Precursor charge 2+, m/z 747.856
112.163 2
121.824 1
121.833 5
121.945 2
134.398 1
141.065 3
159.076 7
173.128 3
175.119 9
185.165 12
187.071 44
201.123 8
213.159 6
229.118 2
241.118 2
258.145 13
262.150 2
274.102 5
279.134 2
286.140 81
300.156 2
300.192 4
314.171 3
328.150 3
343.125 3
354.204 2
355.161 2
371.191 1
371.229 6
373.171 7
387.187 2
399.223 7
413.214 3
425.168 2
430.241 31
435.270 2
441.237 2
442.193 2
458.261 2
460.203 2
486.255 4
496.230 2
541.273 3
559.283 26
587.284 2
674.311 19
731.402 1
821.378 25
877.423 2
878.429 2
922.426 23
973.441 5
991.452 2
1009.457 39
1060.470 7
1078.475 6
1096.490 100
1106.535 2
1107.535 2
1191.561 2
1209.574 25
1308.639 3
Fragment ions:
- 175.119: y1 +R
- 262.150: y2 +S
- 430.241: y4 +PA
- 559.283: y5 +E
- 674.311: y6 +D
- 821.378: y7 +F
- 922.426: y8 +T
- 1009.457: y9 +S
- 1096.490: y10 +S
- 1209.574: y11 +I
- 1308.639: y12 +V
- 187.071: b2 +GE
- 286.140: b3 +V
- 399.223: b4 +I
- 486.255: b5 +S
- 413.214: y4-17
- 541.273: y5-18
- 991.452: y9-18
- 496.230: y9-18^2+
- 1078.475: y10-18
- 1191.561: y11-18
- 159.076: a2
- 258.145: a3
- 371.229: a4
- 458.261: a5
- 173.128: int. IS-28
- 185.165: int. VI-28
- 201.123: int. IS
- 213.159: int. VI
- 229.118: int. EV
- 300.192: int. VIS
Best hit: GEVISSTFDEPASR, probability 0.99
Mods: none
Theoretical neutral mass: 1493.6998 Da
Matched intensity: 86%
Backbone bonds with an ion: 11 of 13
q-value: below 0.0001
Source protein: Transcription termination factor Rho (rho, A1AXX5)

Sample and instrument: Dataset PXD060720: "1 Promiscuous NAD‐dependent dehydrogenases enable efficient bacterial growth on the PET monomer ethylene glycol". The analysed material came from Paracoccus denitrificans SD1. Sample conditions: material: cells. Digested with trypsin. Mass spectrometer Orbitrap Exploris 480, fragmentation HCD.